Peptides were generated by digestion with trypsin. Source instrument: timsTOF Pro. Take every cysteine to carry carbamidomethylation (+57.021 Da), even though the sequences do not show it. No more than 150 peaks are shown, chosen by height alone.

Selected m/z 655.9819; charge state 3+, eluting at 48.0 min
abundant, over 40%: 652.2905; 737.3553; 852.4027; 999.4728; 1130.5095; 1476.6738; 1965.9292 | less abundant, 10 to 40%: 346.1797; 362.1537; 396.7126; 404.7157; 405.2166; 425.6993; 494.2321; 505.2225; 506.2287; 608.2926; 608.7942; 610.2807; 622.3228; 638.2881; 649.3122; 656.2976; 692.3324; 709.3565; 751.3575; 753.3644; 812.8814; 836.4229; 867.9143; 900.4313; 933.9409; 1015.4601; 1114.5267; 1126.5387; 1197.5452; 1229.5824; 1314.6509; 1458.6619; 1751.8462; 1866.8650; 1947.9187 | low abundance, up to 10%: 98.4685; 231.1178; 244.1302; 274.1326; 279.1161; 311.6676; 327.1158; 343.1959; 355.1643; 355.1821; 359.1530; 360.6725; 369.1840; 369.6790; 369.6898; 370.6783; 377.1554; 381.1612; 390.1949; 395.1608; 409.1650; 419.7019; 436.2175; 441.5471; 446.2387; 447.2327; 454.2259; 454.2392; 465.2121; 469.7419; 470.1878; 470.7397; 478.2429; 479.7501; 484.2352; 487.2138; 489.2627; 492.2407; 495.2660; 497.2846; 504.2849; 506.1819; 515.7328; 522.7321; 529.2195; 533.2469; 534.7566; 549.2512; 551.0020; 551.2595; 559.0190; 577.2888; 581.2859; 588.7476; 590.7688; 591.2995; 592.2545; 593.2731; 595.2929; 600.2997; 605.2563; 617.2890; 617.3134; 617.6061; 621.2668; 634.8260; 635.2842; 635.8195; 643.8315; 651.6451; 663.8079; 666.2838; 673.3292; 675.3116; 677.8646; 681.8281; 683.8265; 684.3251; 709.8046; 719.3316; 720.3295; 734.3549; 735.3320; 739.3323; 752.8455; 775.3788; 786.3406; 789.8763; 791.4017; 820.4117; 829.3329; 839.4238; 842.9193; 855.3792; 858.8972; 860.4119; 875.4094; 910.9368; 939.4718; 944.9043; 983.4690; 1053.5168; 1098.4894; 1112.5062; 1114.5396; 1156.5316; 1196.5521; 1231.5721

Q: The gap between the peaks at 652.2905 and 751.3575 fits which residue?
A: The observed gap, 99.0670, agrees with the residue mass of valine (V), 99.0684.

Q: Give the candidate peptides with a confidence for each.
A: VDKEQHVMFTVFDENK (firm, 99%)

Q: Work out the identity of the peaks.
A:
- y3, 390.1949
- y4, 505.2225
- y5, 652.2905
- y6, 751.3575
- y7, 852.4027
- y8, 999.4728
- y9, 1130.5095
- y10, 1229.5824
- y11^2, 683.8265
- y14, 1751.8462
- y15, 1866.8650
- y15^2, 933.9409
- b3, 343.1959
- b5, 600.2997
- b6, 737.3553
- b6^2, 369.1840
- b7, 836.4229
- b8^2, 484.2352
- b9, 1114.5396
- b10^2, 608.2926
- b11, 1314.6509
- y2-NH3, 244.1302
- y4-H2O, 487.2138
- y9-H2O, 1112.5062
- y11-NH3^2, 675.3116
- y12-H2O, 1476.6738
- y12-NH3^2, 739.3323
- y14-NH3^2, 867.9143
- b4-H2O, 454.2259
- b6-NH3, 720.3295
- b6-NH3^2, 360.6725
- b9-NH3^2, 549.2512
- b11-NH3^2, 649.3122
- a6, 709.3565
- p^2, 983.4690
- p, 1965.9292
- internal-MF, 279.1161
- internal-EQHV, 494.2321
- y4 iso1, 506.2287
- b10^2 iso1, 608.7942
- y11^2 iso1, 684.3251

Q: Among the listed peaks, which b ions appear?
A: b3, b5, b6, b7, b8, b9, b10 and b11.

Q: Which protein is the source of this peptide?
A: ferroxidase (A0A8C1ZGU5, Cyprinus carpio), residues 528 to 543; number of other genes with the same peptide: 14.

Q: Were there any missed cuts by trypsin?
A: Uncut after K3; total 1.